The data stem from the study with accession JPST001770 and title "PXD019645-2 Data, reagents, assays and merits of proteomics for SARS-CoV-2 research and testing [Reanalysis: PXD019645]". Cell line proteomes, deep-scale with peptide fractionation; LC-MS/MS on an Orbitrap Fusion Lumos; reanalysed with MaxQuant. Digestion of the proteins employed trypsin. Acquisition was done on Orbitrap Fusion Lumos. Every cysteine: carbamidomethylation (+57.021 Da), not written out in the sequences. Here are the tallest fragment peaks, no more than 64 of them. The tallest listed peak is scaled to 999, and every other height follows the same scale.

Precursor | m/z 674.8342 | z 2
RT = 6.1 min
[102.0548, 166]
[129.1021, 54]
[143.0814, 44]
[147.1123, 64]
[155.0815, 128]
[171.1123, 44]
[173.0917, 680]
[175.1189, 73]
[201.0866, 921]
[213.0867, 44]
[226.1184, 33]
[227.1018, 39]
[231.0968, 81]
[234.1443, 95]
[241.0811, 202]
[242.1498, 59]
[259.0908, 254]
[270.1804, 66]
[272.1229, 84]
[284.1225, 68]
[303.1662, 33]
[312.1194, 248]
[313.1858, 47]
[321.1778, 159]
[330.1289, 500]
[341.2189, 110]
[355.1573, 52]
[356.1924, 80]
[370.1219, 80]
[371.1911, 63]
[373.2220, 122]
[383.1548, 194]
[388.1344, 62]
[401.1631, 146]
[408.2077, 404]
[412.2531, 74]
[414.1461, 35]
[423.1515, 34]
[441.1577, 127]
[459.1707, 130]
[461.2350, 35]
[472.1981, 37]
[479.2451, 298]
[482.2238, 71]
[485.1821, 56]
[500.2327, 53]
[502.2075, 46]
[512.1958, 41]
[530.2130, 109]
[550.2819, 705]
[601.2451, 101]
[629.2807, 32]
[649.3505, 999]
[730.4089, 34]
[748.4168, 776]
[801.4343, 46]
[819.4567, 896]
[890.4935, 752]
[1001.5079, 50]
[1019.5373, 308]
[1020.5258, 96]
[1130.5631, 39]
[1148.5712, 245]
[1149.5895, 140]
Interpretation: AEEEAAVVAASSSK (99%)
Elemental formula: C55H93N15O24
Error: +1.5 ppm
Observed mass: 1347.654 Da
Peak annotations:
- 649.3505: y7
- 201.0866: b2
- 819.4567: y9
- 748.4168: y8
- 890.4935: y10
- 550.2819: y6
- 173.0917: a2
- 330.1289: b3
- 408.2077: y4
- 1019.5373: y11
- 479.2451: y5
- 259.0908: internal-EE
- 312.1194: b3-H2O
- 1148.5712: y12
- 241.0811: internal-EE-H2O
- 102.0548: imm E
- 321.1778: y3
- 401.1631: internal-EEAA
- 459.1707: b4
- 441.1577: b4-H2O
- 341.2189: internal-AAVV
- 530.2130: b5
- 601.2451: b6
- 234.1443: y2
- 272.1229: internal-EAA
- 231.0968: internal-EE-CO
- 370.1219: internal-EEE-H2O
- 270.1804: internal-AVV
- 147.1123: y1
- 371.1911: internal-EAAV
- 388.1344: internal-EEE
- 242.1498: internal-AAV
- 129.1021: y1-H2O
- 171.1123: internal-AV
- 143.0814: internal-AA
- 512.1958: b5-H2O
- 1130.5631: y12-H2O
- 461.2350: y5-H2O
- 730.4089: y8-H2O
- 303.1662: y3-H2O